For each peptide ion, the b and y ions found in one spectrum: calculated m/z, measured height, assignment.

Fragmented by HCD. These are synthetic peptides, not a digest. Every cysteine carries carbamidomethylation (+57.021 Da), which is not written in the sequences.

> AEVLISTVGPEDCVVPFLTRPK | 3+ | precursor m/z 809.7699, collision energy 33
1. 1713.899;1 y15
2. 1614.831;12 y14
3. 1557.809;9 y13
4. 1460.757;2 y12
5. 1371.646;1 b13
6. 1331.714;8 y11
7. 1216.687;12 y10
8. 1064.577;1 y19(2+)
9. 1056.656;10 y9
10. 1008.035;4 y18(2+)
11. 957.588;28 y8
12. 951.493;10 y17(2+)
13. 907.977;3 y16(2+)
14. 858.520;100 y7
15. 857.453;6 y15(2+)
16. 813.472;1 b8
17. 807.919;18 y14(2+)
18. 779.408;10 y13(2+)
19. 761.467;4 y6
20. 666.361;1 y11(2+)
21. 614.398;6 y5
22. 613.356;1 b6
23. 608.847;1 y10(2+)
24. 526.324;4 b5
25. 501.314;7 y4
26. 479.298;1 y8(2+)
27. 429.763;3 y7(2+)
28. 413.239;20 b4
29. 400.267;2 y3
30. 300.155;51 b3
31. 244.166;4 y2
32. 201.087;45 b2
33. 147.113;2 y1

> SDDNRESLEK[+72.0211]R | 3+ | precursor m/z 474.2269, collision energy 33
1. 833.436;7 y6
2. 804.312;8 b7
3. 717.280;4 b6
4. 704.394;12 y5
5. 667.321;65 y10(2+)
6. 617.362;13 y4
7. 609.807;100 y9(2+)
8. 552.294;85 y8(2+)
9. 504.278;50 y3
10. 495.272;4 y7(2+)
11. 375.235;47 y2
12. 309.184;3 y4(2+)
13. 203.066;19 b2
14. 175.119;33 y1

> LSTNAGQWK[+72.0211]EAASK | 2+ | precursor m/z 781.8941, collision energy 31
1. 1449.697;3 y13
2. 1261.617;26 y11
3. 1147.574;48 y10
4. 1076.537;100 y9
5. 1058.526;3 b9
6. 1019.516;23 y8
7. 891.457;58 y7
8. 858.410;21 b8
9. 725.352;16 y13(2+)
10. 708.841;4 b13(2+)
11. 705.378;78 y6
12. 681.836;4 y12(2+)
13. 594.288;6 b10(2+)
14. 574.291;3 y10(2+)
15. 544.273;20 b6
16. 505.262;79 y5
17. 487.251;37 b5
18. 416.214;27 b4
19. 376.219;47 y4
20. 305.182;46 y3
21. 302.171;50 b3
22. 234.145;74 y2
23. 201.123;88 b2
24. 147.113;88 y1

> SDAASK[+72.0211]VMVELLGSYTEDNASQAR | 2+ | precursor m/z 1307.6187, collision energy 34
1. 1982.949;6 y18
2. 1883.880;16 y17
3. 1752.840;13 y16
4. 1653.771;33 y15
5. 1524.729;23 y14
6. 1411.645;38 y13
7. 1298.561;100 y12
8. 1241.539;25 y11
9. 1203.593;2 b11
10. 1154.507;19 y10
11. 1090.509;6 b10
12. 991.444;20 y9
13. 961.466;5 b9
14. 890.396;10 y8
15. 862.398;9 b8
16. 761.354;13 y7
17. 731.357;18 b7
18. 646.327;46 y6
19. 632.289;14 b6
20. 532.284;5 y5
21. 461.247;10 y4
22. 432.173;4 b5
23. 374.215;3 y3
24. 345.140;13 b4
25. 274.103;13 b3
26. 246.156;7 y2
27. 203.066;3 b2
28. 175.119;12 y1

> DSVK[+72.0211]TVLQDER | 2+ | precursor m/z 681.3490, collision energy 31
1. 1159.632;14 y9
2. 1060.563;51 y8
3. 1058.536;4 b9
4. 860.447;100 y7
5. 759.400;32 y6
6. 702.367;6 b6
7. 660.331;64 y5
8. 603.298;2 b5
9. 580.320;1 y9(2+)
10. 547.247;20 y4
11. 530.785;1 y8(2+)
12. 502.251;7 b4
13. 419.188;20 y3
14. 304.162;42 y2
15. 302.153;31 b5(2+)
16. 203.066;19 b2
17. 175.119;55 y1

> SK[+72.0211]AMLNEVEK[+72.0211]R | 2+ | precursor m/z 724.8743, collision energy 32
1. 1274.630;1 b10
2. 1161.593;91 y9
3. 1090.556;57 y8
4. 1074.514;1 b9
5. 945.471;1 b8
6. 846.432;58 y6
7. 732.389;16 y5
8. 681.358;4 y10(2+)
9. 603.346;18 y4
10. 581.300;5 y9(2+)
11. 504.278;10 y3
12. 490.233;11 b4
13. 375.235;13 y2
14. 359.193;100 b3
15. 288.155;75 b2
16. 175.119;95 y1

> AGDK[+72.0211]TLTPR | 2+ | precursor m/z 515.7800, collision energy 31
1. 959.516;5 y8
2. 902.494;6 y7
3. 856.441;1 b8
4. 787.467;22 y6
5. 759.388;3 b7
6. 658.341;2 b6
7. 587.351;85 y5
8. 486.303;32 y4
9. 480.261;11 y8(2+)
10. 451.751;3 y7(2+)
11. 444.209;5 b4
12. 394.237;8 y6(2+)
13. 373.219;43 y3
14. 294.179;1 y5(2+)
15. 273.132;2 b5(2+)
16. 272.172;97 y2
17. 244.093;13 b3
18. 175.119;100 y1
19. 129.066;20 b2

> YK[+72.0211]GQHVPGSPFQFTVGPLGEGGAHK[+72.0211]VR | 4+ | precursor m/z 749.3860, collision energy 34
1. 1449.781;2 y14
2. 1398.680;2 b12
3. 1348.733;5 y13
4. 1270.621;9 b11
5. 1249.665;28 y12
6. 1192.643;21 y11
7. 1128.558;2 b21(2+)
8. 1105.571;3 y21(2+)
9. 1095.591;14 y10
10. 1035.526;2 b19(2+)
11. 1026.500;24 b9
12. 985.018;4 y18(2+)
13. 982.506;60 y9
14. 925.485;56 y8
15. 798.928;13 y15(2+)
16. 796.442;100 y7
17. 785.394;61 b6
18. 773.378;4 b13(2+)
19. 739.421;13 y6
20. 725.394;18 y14(2+)
21. 699.844;7 b12(2+)
22. 686.326;16 b5
23. 682.399;4 y5
24. 674.870;20 y13(2+)
25. 657.015;3 y18(3+)
26. 635.814;3 b11(2+)
27. 625.336;59 y12(2+)
28. 611.362;12 y4
29. 596.825;37 y11(2+)
30. 562.280;5 b10(2+)
31. 549.267;3 b4
32. 548.299;7 y10(2+)
33. 513.754;7 b9(2+)
34. 491.757;12 y9(2+)
35. 474.303;11 y3
36. 421.208;3 b3
37. 398.725;9 y7(2+)
38. 398.219;2 y11(3+)
39. 370.214;2 y6(2+)
40. 364.187;8 b2
41. 343.666;5 b5(2+)
42. 274.187;10 y2
43. 247.145;2 y6(3+)
44. 228.138;3 y5(3+)
45. 175.119;20 y1

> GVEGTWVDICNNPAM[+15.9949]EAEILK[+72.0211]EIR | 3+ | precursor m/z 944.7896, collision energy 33
1. 1442.637;37 b13
2. 1319.688;27 y10
3. 1172.652;29 y9
4. 1043.609;27 y8
5. 972.572;21 y7
6. 843.530;23 y6
7. 730.446;31 y5
8. 729.357;20 b7
9. 630.288;51 b6
10. 617.362;49 y4
11. 417.246;20 y3
12. 288.203;39 y2
13. 286.140;18 b3
14. 175.119;100 y1
15. 157.097;41 b2